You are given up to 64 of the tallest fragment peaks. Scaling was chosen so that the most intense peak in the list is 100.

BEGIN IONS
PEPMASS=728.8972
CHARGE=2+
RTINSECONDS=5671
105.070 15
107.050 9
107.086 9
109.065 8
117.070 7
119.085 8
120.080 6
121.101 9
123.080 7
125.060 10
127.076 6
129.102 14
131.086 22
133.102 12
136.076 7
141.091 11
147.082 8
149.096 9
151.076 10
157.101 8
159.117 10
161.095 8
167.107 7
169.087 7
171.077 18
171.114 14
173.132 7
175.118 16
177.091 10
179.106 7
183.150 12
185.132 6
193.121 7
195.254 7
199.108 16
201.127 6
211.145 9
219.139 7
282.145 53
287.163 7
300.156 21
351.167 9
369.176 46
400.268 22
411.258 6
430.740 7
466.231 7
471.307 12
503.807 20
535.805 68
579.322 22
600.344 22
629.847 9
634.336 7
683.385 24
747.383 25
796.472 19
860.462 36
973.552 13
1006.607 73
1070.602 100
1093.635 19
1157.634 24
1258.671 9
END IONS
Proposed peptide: (fo)-GITSPILM(ox)EAPKR
Confidence: strong
Competing matches: none found
Mods: formylation on the N-terminus and oxidation on M8 | Error: +2.9 ppm | Protein's organism: Saccharomyces cerevisiae | Observed mass: 1455.780 Da | Residues whose order the peaks leave open: G1-I2, P11-K12
Peak identities: a2 171.114, y1 175.118, int. PI-CO 183.150, b2 199.108, int. PI 211.145, b3-H2O 282.145, b3 300.156, b4-H2O 369.176, y3 400.268, int. SPIL 411.258, y7^2 430.740, b5-H2O 466.231, y4 471.307, y9-CH4SO^2 503.807, y9^2 535.805, y10^2 579.322, y5 600.344, y11^2 629.847, y6-CH4SO 683.385, y6 747.383, y7-CH4SO 796.472, y7 860.462, y8 973.552, y9-CH4SO 1006.607, y9 1070.602, y10-CH4SO 1093.635, y10 1157.634, y11 1258.671

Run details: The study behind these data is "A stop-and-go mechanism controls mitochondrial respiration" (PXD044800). Organism: Saccharomyces cerevisiae. The sample: material: mitochondria. The digestion used trypsin. Which instrument? Orbitrap Exploris 480.